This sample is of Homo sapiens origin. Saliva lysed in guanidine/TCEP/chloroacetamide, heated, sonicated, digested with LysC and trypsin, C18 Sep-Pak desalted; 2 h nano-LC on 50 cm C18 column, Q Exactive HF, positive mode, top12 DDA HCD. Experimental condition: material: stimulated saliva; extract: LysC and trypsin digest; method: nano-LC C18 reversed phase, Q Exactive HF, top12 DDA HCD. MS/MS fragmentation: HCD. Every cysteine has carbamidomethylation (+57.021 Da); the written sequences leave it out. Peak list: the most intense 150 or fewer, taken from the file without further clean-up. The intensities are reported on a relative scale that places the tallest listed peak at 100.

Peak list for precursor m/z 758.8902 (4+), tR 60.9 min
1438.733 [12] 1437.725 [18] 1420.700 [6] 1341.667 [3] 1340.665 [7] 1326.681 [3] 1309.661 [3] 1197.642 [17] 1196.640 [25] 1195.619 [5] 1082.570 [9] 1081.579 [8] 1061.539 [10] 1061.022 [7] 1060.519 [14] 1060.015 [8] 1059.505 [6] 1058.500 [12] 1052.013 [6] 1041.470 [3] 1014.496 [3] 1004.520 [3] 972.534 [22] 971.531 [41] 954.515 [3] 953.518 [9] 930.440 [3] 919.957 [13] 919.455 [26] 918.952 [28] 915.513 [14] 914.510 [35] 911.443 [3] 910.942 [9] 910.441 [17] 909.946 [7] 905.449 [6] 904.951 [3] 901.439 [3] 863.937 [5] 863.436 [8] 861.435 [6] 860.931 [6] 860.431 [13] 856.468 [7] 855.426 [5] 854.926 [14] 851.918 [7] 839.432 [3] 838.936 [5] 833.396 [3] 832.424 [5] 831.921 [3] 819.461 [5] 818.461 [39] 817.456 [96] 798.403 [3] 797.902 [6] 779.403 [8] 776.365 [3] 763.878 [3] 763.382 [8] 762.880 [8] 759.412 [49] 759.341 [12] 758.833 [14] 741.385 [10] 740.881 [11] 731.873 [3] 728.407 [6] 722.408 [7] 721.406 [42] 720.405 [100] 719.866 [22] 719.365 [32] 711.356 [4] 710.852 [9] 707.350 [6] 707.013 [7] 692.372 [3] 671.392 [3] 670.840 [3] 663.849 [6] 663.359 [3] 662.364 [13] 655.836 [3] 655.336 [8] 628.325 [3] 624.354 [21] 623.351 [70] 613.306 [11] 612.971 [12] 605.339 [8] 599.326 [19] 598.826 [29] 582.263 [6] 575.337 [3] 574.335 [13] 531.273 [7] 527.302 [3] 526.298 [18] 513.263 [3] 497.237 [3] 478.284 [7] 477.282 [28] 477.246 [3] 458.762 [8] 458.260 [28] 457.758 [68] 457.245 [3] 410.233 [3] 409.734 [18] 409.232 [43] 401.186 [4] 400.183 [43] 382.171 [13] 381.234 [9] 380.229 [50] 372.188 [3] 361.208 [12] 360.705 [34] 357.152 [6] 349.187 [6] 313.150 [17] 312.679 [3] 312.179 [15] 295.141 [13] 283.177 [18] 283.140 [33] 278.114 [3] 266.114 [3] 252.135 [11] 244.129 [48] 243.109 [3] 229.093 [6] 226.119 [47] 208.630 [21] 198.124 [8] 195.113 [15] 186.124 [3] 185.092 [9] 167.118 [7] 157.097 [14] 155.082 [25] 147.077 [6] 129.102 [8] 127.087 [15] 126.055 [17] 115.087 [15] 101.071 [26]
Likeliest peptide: SPQSPPGKPQGPPPQGGNQPQGPPPPPGKPQ
Estimated probability: 99%
Modifications: none
Chemical formula: C134H206N40O41
Matched intensity: 75%
Protein match: Basic salivary proline-rich protein 1 (PRB1, P04280)
Organism: Homo sapiens
Precursor neutral mass: 3031.532 Da
Residues the ladder does not order: S1-P2, P6-K8, P9-Q10, P14-Q15, P20-Q21, P27-K29
Peak annotations: 101.071 imm(Q), 127.087 internal-PG-CO, 147.077 y1, 155.082 internal-PG, 157.097 a2, 167.118 internal-PP-CO, 185.092 b2, 186.124 internal-GK, 195.113 internal-PP, 226.119 y2-H2O, 229.093 internal-GGN, 243.109 internal-NQ, 244.129 y2, 252.135 internal-PPG, 283.140 internal-PQG, 283.177 internal-PGK, 295.141 b3-H2O, 312.179 y6++, 312.679 y6++ M+1, 313.150 b3, 349.187 internal-GPPP, 357.152 internal-QGGN, 360.705 y7++, 361.208 y7++ M+1, 372.188 a4, 380.229 internal-PPGK, 381.234 internal-PPGK M+1, 382.171 b4-H2O, 400.183 b4, 401.186 b4 M+1, 409.232 y8++, 409.734 y8++ M+1, 410.233 y8++ M+2, 457.758 y9++, 458.260 y9++ M+1, 458.762 y9++ M+2, 477.246 internal-PQGPP, 477.282 internal-PPGKP, 478.284 internal-PPGKP M+1, 497.237 b5, 526.298 y5, 527.302 y5 M+1, 531.273 b11++, 574.335 internal-PPPPGK, 575.337 internal-PPPPGK M+1, 582.263 internal-PQGGNQ, 598.826 y12++, 599.326 y12++ M+1, 605.339 internal-PPGKPQ, 623.351 y6, 624.354 y6 M+1, 628.325 b13++, 720.405 y7, 721.406 y7 M+1, 722.408 y7 M+2, 731.873 b15-H2O++, 740.881 b15++, 741.385 b15++ M+1, 779.403 b8, 797.902 b17++, 798.403 b17++ M+1, 817.456 y8, 818.461 y8 M+1, 819.461 y8 M+2, 854.926 b18++, 855.426 b18++ M+1, 909.946 b19-H2O++, 910.441 b19-NH3++, 910.942 b19-NH3++ M+1, 911.443 b19-NH3++ M+2, 914.510 y9, 915.513 y9 M+1, 918.952 b19++, 919.455 b19++ M+1, 919.957 b19++ M+2, 971.531 y10, 972.534 y10 M+1, 1004.520 b10, 1060.015 b22++, 1060.519 b22++ M+1, 1061.022 b22++ M+2, 1061.539 b11, 1082.570 y11-NH3, 1196.640 y12, 1197.642 y12 M+1